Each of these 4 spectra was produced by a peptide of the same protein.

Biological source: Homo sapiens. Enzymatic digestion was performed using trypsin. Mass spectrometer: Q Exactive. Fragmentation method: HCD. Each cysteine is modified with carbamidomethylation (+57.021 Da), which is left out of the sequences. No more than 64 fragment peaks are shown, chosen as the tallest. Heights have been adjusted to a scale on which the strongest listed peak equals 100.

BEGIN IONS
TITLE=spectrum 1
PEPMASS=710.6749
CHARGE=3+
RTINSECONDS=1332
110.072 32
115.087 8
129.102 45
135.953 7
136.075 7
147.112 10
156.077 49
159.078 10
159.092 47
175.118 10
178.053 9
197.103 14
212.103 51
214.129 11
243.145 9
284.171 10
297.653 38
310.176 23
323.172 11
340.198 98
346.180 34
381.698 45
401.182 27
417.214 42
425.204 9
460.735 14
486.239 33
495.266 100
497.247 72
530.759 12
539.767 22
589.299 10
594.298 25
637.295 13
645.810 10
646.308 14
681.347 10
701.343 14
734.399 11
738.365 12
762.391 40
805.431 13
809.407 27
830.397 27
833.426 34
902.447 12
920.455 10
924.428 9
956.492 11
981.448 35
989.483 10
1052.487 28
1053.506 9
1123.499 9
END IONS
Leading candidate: GRPGEPPAASSAAGDAGWPNKH
ID confidence: 0.99
Matched peaks: 156.077 y1, 284.171 y2, 495.266 y4, 681.347 y5, 738.365 y6, 809.407 y7, 924.428 y8, 981.448 y9, 1052.487 y10, 214.129 b2, 497.247 b5, 594.298 b6, 297.653 b6^2, 346.180 b7^2, 762.391 b8, 381.698 b8^2, 833.426 b9, 417.214 b9^2, 920.455 b10, 460.735 b10^2, 539.767 b12^2, 197.103 b2-17, 902.447 b10-18, 989.483 b11-18, 530.759 b12-18^2, 805.431 a9, 159.078 int(AS), 212.103 int(PN), 243.145 int(NK), 340.198 int(PNK), 110.072 Imm-H, 159.092 Imm-W

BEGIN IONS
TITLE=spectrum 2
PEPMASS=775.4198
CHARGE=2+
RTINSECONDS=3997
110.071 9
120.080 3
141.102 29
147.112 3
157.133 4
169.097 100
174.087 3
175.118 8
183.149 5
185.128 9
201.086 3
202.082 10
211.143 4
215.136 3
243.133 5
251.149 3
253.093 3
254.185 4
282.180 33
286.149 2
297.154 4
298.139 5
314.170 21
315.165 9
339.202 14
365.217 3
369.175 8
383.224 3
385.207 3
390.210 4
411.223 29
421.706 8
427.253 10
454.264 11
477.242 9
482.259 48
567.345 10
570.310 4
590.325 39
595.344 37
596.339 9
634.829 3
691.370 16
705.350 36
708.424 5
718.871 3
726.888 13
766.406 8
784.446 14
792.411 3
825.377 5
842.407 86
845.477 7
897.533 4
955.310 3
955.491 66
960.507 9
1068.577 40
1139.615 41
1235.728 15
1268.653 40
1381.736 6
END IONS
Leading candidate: PAIEALLHDLSSQR
ID confidence: 0.99
Matched peaks: 175.118 y1, 390.210 y3, 477.242 y4, 590.325 y5, 705.350 y6, 842.407 y7, 421.706 y7^2, 955.491 y8, 1068.577 y9, 1139.615 y10, 570.310 y10^2, 1268.653 y11, 634.829 y11^2, 1381.736 y12, 691.370 y12^2, 726.888 y13^2, 169.097 b2, 282.180 b3, 411.223 b4, 482.259 b5, 595.344 b6, 708.424 b7, 845.477 b8, 960.507 b9, 286.149 y2-17, 825.377 y7-17, 141.102 a2, 254.185 a3, 383.224 a4, 454.264 a5, 567.345 a6, 766.406 parent-18^2, 157.133 int(AI-28), 185.128 int(AI), 201.086 int(EA), 215.136 int(IE-28), 243.133 int(IE), 251.149 int(LH), 253.093 int(HD), 314.170 int(AIE), 385.207 int(AIEA), 427.253 int(IEAL), 110.071 Imm-H

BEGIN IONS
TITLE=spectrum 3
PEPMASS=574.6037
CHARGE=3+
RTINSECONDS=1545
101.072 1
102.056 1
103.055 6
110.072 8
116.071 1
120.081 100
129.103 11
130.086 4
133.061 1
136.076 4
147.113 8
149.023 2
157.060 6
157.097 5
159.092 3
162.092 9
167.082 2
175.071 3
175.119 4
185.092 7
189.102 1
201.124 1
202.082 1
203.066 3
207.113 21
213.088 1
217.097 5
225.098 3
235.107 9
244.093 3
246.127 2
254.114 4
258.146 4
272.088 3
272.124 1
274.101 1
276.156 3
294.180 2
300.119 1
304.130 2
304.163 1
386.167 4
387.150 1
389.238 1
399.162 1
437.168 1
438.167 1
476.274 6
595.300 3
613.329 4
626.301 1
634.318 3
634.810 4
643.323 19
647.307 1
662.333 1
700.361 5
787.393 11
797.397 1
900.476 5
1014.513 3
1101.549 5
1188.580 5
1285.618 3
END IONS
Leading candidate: FSSDPSSNLSSHSLEK
ID confidence: 0.99
Matched peaks: 147.113 y1, 276.156 y2, 389.238 y3, 476.274 y4, 613.329 y5, 700.361 y6, 787.393 y7, 900.476 y8, 1014.513 y9, 1101.549 y10, 1188.580 y11, 643.323 y12^2, 235.107 b2, 437.168 b4, 129.103 y1-18, 130.086 y1-17, 258.146 y2-18, 634.318 y12-18^2, 634.810 y12-17^2, 217.097 b2-18, 304.130 b3-18, 207.113 a2, 157.060 int(SS-18), 157.097 int(PS-28), 167.082 int(PS-18), 175.071 int(SS), 185.092 int(PS), 201.124 int(LS), 202.082 int(SN), 203.066 int(SD), 213.088 int(DP), 225.098 int(SH), 254.114 int(PSS-18), 272.124 int(PSS), 300.119 int(SDP), 386.167 int(PSSN), 387.150 int(SSDP), 399.162 int(SSHS), 102.056 Imm-E, 110.072 Imm-H, 120.081 Imm-F

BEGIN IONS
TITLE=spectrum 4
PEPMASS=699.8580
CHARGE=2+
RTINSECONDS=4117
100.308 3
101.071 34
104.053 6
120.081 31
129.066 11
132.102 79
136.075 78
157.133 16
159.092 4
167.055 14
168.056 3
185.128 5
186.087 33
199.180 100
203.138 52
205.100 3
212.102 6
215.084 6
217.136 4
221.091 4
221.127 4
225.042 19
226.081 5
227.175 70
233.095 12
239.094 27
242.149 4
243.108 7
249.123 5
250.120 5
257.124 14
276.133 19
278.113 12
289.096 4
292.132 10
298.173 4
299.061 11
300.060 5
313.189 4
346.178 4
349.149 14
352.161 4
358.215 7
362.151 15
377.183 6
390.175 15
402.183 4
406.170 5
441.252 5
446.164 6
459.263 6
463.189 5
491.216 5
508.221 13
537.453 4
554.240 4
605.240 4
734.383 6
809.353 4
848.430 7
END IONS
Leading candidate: LIMTFQNYGQAL
ID confidence: 0.99
Matched peaks: 132.102 y1, 203.138 y2, 227.175 b2, 358.215 b3, 459.263 b4, 734.383 b6, 848.430 b7, 185.128 y2-18, 441.252 b4-18, 199.180 a2, 186.087 int(GQ), 205.100 int(MT-28), 215.084 int(MT-18), 221.091 int(YG), 221.127 int(TF-28), 233.095 int(MT), 243.108 int(QN), 249.123 int(TF), 250.120 int(NY-28), 257.124 int(GQA), 276.133 int(FQ), 278.113 int(NY), 346.178 int(IMT), 349.149 int(YGQ), 377.183 int(TFQ), 390.175 int(FQN), 406.170 int(QNY), 463.189 int(QNYG), 508.221 int(MTFQ), 101.071 Imm-Q, 104.053 Imm-M, 120.081 Imm-F, 136.075 Imm-Y

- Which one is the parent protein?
  Extracellular serine/threonine protein kinase FAM20C (FAM20C, Q8IXL6).

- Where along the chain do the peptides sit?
  GRPGEPPAASSAAGDAGWPNKH (65-86), FSSDPSSNLSSHSLEK (94-109), PAIEALLHDLSSQR (244-257), LIMTFQNYGQAL (272-283).

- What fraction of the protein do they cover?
  11% coverage, from 64 of 584 residues.